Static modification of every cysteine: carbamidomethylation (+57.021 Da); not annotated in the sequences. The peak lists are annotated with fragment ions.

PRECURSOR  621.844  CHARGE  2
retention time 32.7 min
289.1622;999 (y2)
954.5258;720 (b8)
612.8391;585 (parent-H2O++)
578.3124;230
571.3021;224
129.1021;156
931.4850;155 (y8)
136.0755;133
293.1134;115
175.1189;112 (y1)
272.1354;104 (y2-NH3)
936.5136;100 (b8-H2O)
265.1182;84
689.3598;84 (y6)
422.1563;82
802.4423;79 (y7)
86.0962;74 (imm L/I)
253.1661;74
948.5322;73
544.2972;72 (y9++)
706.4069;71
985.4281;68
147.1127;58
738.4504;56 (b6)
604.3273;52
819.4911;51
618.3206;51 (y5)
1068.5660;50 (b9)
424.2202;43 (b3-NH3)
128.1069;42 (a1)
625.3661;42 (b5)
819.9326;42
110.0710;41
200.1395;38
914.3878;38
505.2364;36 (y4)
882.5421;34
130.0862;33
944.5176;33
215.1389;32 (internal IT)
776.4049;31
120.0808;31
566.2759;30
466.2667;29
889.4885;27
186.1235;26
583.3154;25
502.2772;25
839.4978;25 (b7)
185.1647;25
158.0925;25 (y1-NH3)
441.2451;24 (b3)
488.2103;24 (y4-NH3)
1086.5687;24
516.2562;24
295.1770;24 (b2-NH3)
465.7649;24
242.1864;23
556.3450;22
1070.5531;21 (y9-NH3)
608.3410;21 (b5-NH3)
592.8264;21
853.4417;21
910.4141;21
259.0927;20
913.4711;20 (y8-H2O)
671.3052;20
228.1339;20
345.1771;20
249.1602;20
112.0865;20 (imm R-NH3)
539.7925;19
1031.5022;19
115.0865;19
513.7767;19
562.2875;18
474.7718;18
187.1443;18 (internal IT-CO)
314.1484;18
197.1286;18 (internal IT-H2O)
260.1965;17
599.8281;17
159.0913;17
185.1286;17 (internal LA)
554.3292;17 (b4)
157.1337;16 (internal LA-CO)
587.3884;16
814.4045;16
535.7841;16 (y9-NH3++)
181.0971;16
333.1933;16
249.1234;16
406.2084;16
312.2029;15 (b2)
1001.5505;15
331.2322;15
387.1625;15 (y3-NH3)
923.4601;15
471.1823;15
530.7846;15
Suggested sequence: (+42.01)-LRELAITDNR
Match confidence: 0.85
Other possibilities: none
Bonds covered: 9 of 9
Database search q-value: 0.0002
Neutral mass: 1241.673 Da
Order taken from the database: none

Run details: The analysed material came from Prevotella intermedia ATCC 25611 = DSM 20706. Recorded for this sample: strain: ATCC 25611. The digesting enzyme was trypsin. Run on Orbitrap Fusion Lumos.